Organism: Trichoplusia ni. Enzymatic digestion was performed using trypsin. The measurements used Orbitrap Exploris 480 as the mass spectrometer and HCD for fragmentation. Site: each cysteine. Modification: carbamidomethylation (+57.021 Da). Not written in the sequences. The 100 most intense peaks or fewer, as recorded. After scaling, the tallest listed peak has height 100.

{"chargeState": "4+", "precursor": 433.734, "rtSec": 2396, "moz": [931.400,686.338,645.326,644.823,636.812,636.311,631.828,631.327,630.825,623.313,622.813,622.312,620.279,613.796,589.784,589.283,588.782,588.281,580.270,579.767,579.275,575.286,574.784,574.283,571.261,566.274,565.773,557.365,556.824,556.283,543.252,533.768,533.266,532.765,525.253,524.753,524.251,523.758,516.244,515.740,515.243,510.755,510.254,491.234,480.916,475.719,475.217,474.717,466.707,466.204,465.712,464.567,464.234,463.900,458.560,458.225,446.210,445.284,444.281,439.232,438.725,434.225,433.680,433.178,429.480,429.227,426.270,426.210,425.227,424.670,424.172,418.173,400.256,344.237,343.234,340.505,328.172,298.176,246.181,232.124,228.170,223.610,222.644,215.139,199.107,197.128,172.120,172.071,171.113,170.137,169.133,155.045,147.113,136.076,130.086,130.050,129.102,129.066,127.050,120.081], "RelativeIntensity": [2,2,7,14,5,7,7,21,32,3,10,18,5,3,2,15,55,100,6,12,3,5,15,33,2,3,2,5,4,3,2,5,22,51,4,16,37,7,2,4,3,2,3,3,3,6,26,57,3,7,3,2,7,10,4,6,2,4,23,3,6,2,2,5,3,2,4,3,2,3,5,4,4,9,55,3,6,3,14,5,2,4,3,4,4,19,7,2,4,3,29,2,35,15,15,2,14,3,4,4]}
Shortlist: {"GNRYEGRDVQITPVK": "99%"}
Mods: none; Elemental formula: C74H122N24O24; Calculated mass: 1730.9064 Da; Share of listed intensity explained: 68%; Bond coverage: 11 of 14; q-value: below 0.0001; Protein match: Small ribosomal subunit protein mS26 (LOC113502144, A0A7E5WF71); Position in protein: 190-204; Stretches of unproven order: G1-N2, G6-D8
Fragment annotation: y1-H2O at 129.102, y1-NH3 at 130.086, immonium Y at 136.076, y1 at 147.113, b2-NH3 at 155.045, internal PV-CO at 169.133, internal PV-CO isotope at 170.137, internal TP-CO at 171.113, b2 at 172.071, y3++ at 172.120, internal PV at 197.128, internal TP at 199.107, internal IT at 215.139, y4++ at 222.644, y2-H2O at 228.170, y2 at 246.181, internal TPV at 298.176, b3 at 328.172, y3 at 343.234, y3 isotope at 344.237, y4-H2O at 426.270, precursor-H2O++++ at 429.227, precursor-NH3++++ at 429.480, y4 at 444.281, y4 isotope at 445.284, b12+++ at 463.900, b12+++ isotope at 464.234, b12+++ 2nd isotope at 464.567, b8-H2O++ at 465.712, b8-NH3++ at 466.204, b8-NH3++ isotope at 466.707, b8++ at 474.717, b8++ isotope at 475.217, b8++ 2nd isotope at 475.719, b4 at 491.234, b9-H2O++ at 515.243, b9-NH3++ at 515.740, b9-NH3++ isotope at 516.244, b9++ at 524.251, b9++ isotope at 524.753, b9++ 2nd isotope at 525.253, y10++ at 556.824, y5 at 557.365, b10-H2O++ at 579.275, b10-NH3++ at 579.767, b10-NH3++ isotope at 580.270, b10++ at 588.281, b10++ isotope at 588.782, b10++ 2nd isotope at 589.283, b10++ 3rd isotope at 589.784, b5 at 620.279, b11-NH3++ at 636.311, b11-NH3++ isotope at 636.812, b11++ at 644.823, b11++ isotope at 645.326, b12-H2O++ at 686.338, b8-NH3 at 931.400